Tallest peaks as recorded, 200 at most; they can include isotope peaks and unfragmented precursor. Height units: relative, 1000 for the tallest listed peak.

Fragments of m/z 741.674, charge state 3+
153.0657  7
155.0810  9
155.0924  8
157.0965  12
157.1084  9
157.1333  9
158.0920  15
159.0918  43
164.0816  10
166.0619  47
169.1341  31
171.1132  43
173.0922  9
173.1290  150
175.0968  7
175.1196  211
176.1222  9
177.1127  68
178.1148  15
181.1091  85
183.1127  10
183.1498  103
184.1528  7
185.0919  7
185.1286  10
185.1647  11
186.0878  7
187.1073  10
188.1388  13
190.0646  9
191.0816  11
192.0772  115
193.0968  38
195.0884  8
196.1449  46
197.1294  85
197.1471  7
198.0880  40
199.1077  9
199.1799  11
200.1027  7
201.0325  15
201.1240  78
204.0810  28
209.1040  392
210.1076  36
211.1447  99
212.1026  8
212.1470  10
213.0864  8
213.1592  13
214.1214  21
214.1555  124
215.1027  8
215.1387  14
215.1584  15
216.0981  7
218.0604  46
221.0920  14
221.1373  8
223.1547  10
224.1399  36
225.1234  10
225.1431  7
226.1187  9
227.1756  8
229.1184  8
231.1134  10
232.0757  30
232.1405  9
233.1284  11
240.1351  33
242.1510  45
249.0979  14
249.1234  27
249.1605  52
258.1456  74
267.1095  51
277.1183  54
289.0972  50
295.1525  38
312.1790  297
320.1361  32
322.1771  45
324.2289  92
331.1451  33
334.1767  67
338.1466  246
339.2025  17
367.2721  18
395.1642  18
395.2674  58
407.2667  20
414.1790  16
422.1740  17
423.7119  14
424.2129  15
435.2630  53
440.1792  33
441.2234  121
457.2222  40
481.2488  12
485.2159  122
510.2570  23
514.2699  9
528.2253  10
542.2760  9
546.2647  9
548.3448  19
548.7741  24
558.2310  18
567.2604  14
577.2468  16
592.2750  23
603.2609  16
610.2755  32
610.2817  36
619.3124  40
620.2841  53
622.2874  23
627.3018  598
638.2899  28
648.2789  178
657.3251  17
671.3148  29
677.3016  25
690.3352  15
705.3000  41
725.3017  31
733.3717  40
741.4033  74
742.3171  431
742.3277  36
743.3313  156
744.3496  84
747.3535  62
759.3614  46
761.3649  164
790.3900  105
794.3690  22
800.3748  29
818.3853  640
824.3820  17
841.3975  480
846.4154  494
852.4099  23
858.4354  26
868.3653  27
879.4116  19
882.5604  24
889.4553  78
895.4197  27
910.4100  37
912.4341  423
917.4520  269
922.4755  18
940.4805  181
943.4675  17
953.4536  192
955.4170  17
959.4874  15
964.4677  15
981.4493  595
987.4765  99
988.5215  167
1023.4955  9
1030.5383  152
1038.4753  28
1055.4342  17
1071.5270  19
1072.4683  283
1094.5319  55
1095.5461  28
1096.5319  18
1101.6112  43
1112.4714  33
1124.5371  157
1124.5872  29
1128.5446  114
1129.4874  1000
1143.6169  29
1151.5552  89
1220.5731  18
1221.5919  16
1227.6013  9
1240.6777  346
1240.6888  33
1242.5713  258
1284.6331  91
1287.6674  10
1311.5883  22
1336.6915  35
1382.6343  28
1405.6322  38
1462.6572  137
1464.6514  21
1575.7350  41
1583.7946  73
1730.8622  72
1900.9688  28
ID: AHEFYLGYLGC[Carbamidomethyl]AVDWEHR (near certain)
Bond coverage: 15 of 17
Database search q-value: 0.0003
Source protein: Bleomycin resistance protein (SRIMR7_07090, A0ABY3YVY0)
Species: Streptomyces rimosus
Neutral mass: 2222.000 Da
Fragment assignments:
157.1084: y1-H2O
158.0920: y1-NH3
159.0918: imm W
171.1132: internal-LG
175.1196: y1
176.1222: y1 isotope
181.1091: a2
187.1073: internal-VD-CO
190.0646: internal-GC[Carbamidomethyl]-CO
193.0968: internal-GY-CO
204.0810: internal-C[Carbamidomethyl]A-CO
209.1040: b2
210.1076: b2 isotope
215.1027: internal-VD
218.0604: internal-GC[Carbamidomethyl]
221.0920: internal-GY
232.0757: internal-C[Carbamidomethyl]A
249.0979: internal-HE-H2O
249.1234: internal-EF-CO
267.1095: internal-HE
277.1183: internal-EF
289.0972: internal-GC[Carbamidomethyl]A
295.1525: y2-NH3
312.1790: y2
320.1361: b3-H2O
331.1451: internal-LGC[Carbamidomethyl]
334.1767: internal-YLG
338.1466: b3
414.1790: internal-HEF
441.2234: y3
457.2222: a4
481.2488: internal-FYLG
485.2159: b4
528.2253: y8-NH3++
610.2755: y4-NH3
620.2841: a5
627.3018: y4
648.2789: b5
725.3017: y5-NH3
733.3717: a6
761.3649: b6
790.3900: a7
800.3748: b7-H2O
818.3853: b7
841.3975: y6
912.4341: y7
953.4536: a8
981.4493: b8
1055.4342: y8-NH3
1072.4683: y8
1094.5319: b9
1129.4874: y9
1151.5552: b10
1242.5713: y10
1311.5883: b11
1382.6343: b12
1405.6322: y11
1462.6572: y12
1575.7350: y13

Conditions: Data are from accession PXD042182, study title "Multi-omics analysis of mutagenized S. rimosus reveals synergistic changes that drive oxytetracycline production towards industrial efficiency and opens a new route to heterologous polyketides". The sample analysed here came from Streptomyces rimosus subsp. rimosus. Conditions of this sample: material: cells. Protease used: trypsin. The mass spectrometer used for acquisition was Q Exactive HF. Processing: isotope clusters collapsed and converted to charge 1; other peaks left as measured.